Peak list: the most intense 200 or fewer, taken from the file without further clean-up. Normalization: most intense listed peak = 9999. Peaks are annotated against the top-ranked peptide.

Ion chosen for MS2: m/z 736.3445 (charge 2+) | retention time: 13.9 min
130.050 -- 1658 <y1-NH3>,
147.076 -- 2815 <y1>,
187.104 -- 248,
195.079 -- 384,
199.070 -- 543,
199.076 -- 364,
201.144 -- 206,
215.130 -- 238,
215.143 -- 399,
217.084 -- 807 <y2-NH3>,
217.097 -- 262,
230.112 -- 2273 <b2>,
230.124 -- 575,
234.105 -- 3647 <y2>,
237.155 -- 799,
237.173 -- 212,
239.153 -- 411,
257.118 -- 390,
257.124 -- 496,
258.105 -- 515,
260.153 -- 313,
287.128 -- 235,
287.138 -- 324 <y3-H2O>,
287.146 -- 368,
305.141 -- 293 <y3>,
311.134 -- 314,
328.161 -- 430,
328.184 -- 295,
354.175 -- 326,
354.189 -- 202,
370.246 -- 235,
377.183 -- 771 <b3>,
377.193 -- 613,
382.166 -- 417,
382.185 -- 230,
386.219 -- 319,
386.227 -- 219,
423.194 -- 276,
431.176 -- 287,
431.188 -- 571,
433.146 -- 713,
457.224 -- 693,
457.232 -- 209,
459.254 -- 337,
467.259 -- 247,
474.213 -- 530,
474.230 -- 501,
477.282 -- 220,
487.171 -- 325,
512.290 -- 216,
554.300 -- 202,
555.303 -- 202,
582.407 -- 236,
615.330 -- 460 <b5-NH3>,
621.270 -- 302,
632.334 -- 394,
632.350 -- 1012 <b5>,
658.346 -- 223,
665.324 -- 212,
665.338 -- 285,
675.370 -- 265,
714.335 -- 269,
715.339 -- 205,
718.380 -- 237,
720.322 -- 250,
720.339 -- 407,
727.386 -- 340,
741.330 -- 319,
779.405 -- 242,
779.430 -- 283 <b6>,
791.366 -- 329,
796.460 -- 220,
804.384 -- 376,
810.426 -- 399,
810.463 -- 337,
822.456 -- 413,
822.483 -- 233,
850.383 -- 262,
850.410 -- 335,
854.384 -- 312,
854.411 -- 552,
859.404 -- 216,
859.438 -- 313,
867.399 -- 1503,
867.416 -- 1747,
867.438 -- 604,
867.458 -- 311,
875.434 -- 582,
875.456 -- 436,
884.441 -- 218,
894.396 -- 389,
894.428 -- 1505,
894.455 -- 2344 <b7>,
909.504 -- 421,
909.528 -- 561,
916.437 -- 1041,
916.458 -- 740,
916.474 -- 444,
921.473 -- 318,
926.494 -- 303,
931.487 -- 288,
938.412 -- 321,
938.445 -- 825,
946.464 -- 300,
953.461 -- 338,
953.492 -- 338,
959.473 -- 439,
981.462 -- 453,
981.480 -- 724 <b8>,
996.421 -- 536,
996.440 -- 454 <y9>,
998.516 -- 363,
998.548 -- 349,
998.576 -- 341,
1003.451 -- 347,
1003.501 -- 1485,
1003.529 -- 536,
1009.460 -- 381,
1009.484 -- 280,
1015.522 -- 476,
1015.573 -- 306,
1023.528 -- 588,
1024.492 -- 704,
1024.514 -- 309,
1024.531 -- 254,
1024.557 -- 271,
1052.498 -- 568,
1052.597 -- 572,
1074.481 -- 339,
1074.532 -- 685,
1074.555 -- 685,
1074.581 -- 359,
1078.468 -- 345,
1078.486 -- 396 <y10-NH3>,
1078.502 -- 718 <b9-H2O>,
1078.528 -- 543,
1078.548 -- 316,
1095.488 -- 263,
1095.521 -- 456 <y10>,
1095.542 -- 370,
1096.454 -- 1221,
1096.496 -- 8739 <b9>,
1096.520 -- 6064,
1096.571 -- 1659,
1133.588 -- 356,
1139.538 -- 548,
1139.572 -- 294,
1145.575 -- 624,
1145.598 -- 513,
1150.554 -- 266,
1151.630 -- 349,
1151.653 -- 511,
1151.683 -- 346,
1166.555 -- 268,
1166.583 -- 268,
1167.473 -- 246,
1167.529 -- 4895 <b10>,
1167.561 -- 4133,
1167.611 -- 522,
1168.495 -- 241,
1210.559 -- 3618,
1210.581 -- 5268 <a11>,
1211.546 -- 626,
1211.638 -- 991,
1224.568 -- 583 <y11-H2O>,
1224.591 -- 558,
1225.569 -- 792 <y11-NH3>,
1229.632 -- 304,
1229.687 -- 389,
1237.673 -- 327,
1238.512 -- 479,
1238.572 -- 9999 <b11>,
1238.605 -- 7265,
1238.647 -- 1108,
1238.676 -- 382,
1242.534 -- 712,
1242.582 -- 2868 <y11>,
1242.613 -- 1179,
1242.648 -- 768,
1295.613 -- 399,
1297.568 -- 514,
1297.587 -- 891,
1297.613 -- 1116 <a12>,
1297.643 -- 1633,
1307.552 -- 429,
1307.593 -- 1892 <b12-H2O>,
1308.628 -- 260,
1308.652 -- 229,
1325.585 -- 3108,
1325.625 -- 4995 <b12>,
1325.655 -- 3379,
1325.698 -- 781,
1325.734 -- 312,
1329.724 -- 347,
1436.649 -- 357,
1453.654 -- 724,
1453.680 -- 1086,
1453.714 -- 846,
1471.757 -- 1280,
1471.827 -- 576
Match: TQFVRFDSDAASQ
Confidence in the match: 0.99
Modified residues: none; Chemical formula: C63H94N18O23; Mass error: +0.4 ppm; Explained intensity: 36%; Protein: HLA class I histocompatibility antigen, A alpha chain (HLA-A, P04439); Protein's organism: Homo sapiens; Residues the ladder does not order: T1-Q2

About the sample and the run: In terms of species, the sample is from Homo sapiens. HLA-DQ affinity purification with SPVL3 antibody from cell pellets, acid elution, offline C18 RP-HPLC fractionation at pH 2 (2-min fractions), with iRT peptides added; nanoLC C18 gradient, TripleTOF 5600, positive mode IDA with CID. Recorded for this sample: run type: fraction series; strain: IHW09090; material: HLA-homozygous B lymphoblastoid cells; medium: RPMI with 15% fetal bovine serum and sodium pyruvate; extract: HLA-DQ-bound peptides (SPVL3 antibody affinity eluate); fraction: RP-HPLC fraction 19. Digestion enzyme: none used. The measurements were made on TripleTOF 5600.